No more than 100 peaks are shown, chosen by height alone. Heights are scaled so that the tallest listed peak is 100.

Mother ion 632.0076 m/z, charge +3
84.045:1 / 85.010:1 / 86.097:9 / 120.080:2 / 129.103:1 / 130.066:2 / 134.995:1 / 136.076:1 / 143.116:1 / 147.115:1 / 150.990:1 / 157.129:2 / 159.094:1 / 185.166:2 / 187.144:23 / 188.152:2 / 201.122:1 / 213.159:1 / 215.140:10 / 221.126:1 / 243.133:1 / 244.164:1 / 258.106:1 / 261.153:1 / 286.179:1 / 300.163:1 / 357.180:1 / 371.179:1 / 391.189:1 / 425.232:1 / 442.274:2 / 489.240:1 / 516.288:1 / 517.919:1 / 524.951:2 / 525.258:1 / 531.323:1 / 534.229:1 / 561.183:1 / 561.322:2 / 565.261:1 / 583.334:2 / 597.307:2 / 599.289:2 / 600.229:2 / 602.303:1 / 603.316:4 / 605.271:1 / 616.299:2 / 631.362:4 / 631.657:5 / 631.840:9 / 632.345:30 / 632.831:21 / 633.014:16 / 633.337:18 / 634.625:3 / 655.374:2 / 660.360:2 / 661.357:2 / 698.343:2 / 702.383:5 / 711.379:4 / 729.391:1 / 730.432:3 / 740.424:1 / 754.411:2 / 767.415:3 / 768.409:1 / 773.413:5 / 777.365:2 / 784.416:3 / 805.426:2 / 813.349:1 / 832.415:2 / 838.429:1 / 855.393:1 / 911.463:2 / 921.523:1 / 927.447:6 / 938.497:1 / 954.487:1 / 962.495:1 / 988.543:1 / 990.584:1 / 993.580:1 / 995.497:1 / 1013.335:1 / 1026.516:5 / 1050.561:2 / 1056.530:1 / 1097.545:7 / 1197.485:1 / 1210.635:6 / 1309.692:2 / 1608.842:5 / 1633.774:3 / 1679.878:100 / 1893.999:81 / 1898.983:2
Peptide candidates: {"TIAGEIVLAVC[Carbamidomethyl]GSSFKNK": "99%"}
Modified residues: carbamidomethylation on C11; Formula: C83H140N22O26S; Calculated mass: 1893.0030 Da; Precursor mass error: -1.1 ppm; Share of listed intensity explained: 38%; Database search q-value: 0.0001
Labelled peaks: 84.045 Imm-E-18, 86.097 Imm-L/I, 120.080 Imm-F, 129.103 y1-18, 147.115 y1, 185.166 internal IV-28, 187.144 a2, 213.159 internal IV, 215.140 b2, 261.153 y2, 286.179 b3, 597.307 y11-17^2, 767.415 y7, 927.447 y8, 1026.516 y9, 1097.545 y10, 1210.635 y11, 1309.692 y12, 1608.842 y15, 1679.878 y16

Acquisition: Taxonomy: Pseudomonas fluorescens. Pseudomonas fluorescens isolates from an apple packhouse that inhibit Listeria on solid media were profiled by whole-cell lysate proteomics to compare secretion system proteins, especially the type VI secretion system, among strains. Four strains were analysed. Peptides were produced with trypsin as the protease. The data come from TripleTOF 6600.